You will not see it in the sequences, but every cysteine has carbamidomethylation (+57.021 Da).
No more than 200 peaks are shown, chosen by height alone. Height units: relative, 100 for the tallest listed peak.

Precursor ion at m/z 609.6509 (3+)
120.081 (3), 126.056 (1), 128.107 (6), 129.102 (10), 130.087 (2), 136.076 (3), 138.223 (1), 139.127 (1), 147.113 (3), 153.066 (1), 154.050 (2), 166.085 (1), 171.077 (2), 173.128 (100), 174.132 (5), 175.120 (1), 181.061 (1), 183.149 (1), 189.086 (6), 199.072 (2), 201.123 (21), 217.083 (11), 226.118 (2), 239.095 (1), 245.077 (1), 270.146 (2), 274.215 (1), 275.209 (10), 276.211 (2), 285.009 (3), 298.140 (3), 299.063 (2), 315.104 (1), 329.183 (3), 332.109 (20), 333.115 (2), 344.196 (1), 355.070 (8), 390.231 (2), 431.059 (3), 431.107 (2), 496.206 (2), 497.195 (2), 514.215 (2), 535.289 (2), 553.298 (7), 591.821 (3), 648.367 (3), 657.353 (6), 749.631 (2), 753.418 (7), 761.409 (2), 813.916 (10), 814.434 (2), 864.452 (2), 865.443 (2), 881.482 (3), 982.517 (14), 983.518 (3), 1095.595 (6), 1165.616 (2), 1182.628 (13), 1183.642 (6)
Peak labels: 129.102 y1-H2O | 130.087 y1-NH3 | 136.076 imm. Y | 147.113 y1 | 173.128 a2 | 174.132 a2 13C | 189.086 internal SE-CO | 199.072 internal SE-H2O | 201.123 b2 | 217.083 internal SE | 245.077 internal ED | 270.146 b3-H2O | 275.209 y2 | 276.211 y2 13C | 329.183 internal QSI | 332.109 internal SED | 333.115 internal SED 13C | 390.231 y3 | 514.215 b5-H2O | 535.289 y4-H2O | 553.298 y4 | 591.821 y10 2+ | 648.367 y11 2+ | 753.418 y6 | 813.916 y14 2+ | 864.452 y7-NH3 | 881.482 y7 | 982.517 y8 | 983.518 y8 13C | 1095.595 y9 | 1165.616 y10-NH3 | 1182.628 y10
Proposed sequence: SLSEDISLTQSIYDKK, 0.99
Mods: none
Elemental formula: C79H131N19O30
Monoisotopic mass: 1825.9309 Da
Mass error: -0.0 ppm
Share of listed intensity explained: 80%
Cleavages seen: 11 of 15
From protein: Scavenger receptor class A member 3 (SCARA3, Q6AZY7)
Species: Homo sapiens
Neutral mass: 1825.931 Da

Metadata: Source species: Homo sapiens. Frag. method: HCD.